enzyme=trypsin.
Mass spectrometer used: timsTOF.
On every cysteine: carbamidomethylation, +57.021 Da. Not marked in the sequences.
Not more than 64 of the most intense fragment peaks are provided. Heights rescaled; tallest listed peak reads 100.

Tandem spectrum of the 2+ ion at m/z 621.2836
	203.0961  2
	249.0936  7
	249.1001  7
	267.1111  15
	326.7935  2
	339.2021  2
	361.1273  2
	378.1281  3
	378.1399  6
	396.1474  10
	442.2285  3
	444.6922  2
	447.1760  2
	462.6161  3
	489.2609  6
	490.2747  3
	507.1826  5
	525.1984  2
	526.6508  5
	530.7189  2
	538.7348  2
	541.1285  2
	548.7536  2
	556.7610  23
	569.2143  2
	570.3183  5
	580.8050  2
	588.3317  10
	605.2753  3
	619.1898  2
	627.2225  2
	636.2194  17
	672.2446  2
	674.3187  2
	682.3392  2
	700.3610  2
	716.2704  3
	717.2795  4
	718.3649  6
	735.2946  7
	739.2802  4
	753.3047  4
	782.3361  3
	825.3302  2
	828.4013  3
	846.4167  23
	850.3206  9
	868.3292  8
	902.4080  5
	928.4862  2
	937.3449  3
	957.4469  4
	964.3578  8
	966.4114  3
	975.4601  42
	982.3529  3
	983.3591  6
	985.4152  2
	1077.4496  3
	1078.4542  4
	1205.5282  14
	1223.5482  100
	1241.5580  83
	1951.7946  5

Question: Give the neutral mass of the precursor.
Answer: 1240.553 Da, where the mass equals 2 times (m/z − 1.00728).

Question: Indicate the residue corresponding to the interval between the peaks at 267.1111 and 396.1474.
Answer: A residue mass of 129.0426, that of glutamate (E), matches the observed gap of 129.0363.

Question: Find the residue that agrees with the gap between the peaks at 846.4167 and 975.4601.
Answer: The separation is 129.0434, consistent with glutamate (E) at residue mass 129.0426.

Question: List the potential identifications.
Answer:
1. EHEEEVDNLK | near certain

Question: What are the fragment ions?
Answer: [(249.10, "b2-H2O"), (267.11, "b2"), (378.14, "b3-H2O"), (396.15, "b3"), (442.23, "internal VDNL"), (489.26, "y4"), (507.18, "b4-H2O"), (525.20, "b4"), (556.76, "y9(2+)"), (570.32, "y5-H2O"), (588.33, "y5"), (636.22, "b5-H2O"), (700.36, "y6-NH3"), (735.29, "b6-H2O"), (753.30, "b6"), (828.40, "y7-H2O"), (846.42, "y7"), (850.32, "b7-H2O"), (868.33, "b7"), (957.45, "y8-H2O"), (964.36, "b8-H2O"), (975.46, "y8"), (1077.45, "b9-H2O"), (1078.45, "b9-H2O M+1"), (1241.56, "p")]

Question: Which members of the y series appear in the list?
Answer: y4, y5, y7, y8 and y9.

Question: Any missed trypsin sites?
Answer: Missed cleavages: none.

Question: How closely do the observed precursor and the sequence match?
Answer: Using the theoretical m/z of 621.2859, one obtains an error of -3.6 ppm.

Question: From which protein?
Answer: Unconventional myosin-Vb (MYO5B, A0A3Q1MKF2), residues 1351 to 1360.